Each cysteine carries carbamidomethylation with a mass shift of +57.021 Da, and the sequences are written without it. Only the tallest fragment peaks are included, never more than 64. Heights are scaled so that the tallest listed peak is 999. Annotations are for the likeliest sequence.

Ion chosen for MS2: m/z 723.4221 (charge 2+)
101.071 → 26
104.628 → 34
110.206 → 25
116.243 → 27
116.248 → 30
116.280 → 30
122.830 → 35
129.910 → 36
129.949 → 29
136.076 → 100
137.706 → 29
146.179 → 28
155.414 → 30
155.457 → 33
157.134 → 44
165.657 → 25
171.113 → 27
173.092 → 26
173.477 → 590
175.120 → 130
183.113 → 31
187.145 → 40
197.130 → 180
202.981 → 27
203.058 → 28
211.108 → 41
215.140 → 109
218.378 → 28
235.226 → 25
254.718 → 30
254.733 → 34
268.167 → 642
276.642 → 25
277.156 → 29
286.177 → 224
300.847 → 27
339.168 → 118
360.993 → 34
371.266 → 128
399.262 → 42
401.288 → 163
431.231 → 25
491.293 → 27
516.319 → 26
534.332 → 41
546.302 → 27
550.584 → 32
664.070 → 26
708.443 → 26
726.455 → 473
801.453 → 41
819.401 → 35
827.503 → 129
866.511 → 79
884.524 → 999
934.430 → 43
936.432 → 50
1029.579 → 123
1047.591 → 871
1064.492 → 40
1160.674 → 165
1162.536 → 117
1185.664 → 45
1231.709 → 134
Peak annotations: y1 +R = 175.120 | y3 +II = 401.288 | y4 +D = 516.319 | y6 +PI = 726.455 | y7 +T = 827.503 | y8 +G = 884.524 | y9 +Y = 1047.591 | y10 +L = 1160.674 | y11 +A = 1231.709 | b2 +LT = 215.140 | b3 +A = 286.177 | b4 +L = 399.262 | y6-H2O = 708.443 | y8-H2O = 866.511 | y9-H2O = 1029.579 | b2-H2O = 197.130 | b3-H2O = 268.167 | a2 = 187.145 | a4 = 371.266 | int TA = 173.092 | int LY = 277.156 | imm. Y = 136.076
Call: LTALYGTPIDIIR, secure
Modified residues: none | Calculated monoisotopic mass: 1444.8290 Da | Mass error: +0.5 ppm | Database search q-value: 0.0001

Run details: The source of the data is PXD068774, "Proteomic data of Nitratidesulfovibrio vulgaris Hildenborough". Sample from Nitratidesulfovibrio vulgaris str. Hildenborough. Digestion protease: trypsin. The fragmentation method was HCD, and the measurements were made on Orbitrap Fusion.